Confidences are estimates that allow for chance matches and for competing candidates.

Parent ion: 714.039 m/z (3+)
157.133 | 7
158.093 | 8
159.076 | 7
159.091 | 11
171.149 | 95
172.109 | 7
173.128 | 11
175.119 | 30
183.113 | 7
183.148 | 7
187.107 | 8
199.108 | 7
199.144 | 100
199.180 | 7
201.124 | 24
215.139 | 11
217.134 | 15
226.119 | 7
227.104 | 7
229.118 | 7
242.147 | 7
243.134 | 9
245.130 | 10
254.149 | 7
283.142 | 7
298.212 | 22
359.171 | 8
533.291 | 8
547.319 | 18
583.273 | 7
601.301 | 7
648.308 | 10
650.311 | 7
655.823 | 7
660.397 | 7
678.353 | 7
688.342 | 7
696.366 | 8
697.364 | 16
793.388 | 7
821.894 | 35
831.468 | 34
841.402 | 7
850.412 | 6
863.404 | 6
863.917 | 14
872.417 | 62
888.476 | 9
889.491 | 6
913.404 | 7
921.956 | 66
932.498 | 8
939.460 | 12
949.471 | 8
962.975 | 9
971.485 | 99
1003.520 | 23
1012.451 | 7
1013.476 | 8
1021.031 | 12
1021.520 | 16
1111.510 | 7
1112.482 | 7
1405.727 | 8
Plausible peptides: {"VVVVTGFQGIDGDGNITTLGR with a sodium ion in place of a proton (+21.982 Da); the site is not settled": "90%"}
Organism: Cupriavidus metallidurans
Neutral mass: 2139.095 Da
What each peak is: y1-NH3 at 158.093; int(TG) at 159.076; a2 at 171.149; int(VT-CO) at 173.128; y1 at 175.119; int(VT-H2O) at 183.113; b2 at 199.144; int(VT) at 201.124; int(IT) at 215.139; b3 at 298.212; y5 at 547.319; y13^2 at 655.823; y6 at 660.397; y15^2 at 793.388; y16^2 at 821.894; y8 at 831.468; y17-H2O^2 at 863.404; y17^2 at 872.417; y18^2 at 921.956; y19-NH3^2 at 962.975; y19^2 at 971.485; y10 at 1003.520; y20^2 at 1021.031

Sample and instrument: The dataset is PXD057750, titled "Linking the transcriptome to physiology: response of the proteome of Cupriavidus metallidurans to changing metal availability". Organism of origin: Cupriavidus metallidurans CH34. Recorded for this sample: medium: Tris-buffered mineral salt medium with sodium gluconate. Proteins were cut into peptides with trypsin. Instrument and fragmentation method: Orbitrap Exploris 480, HCD.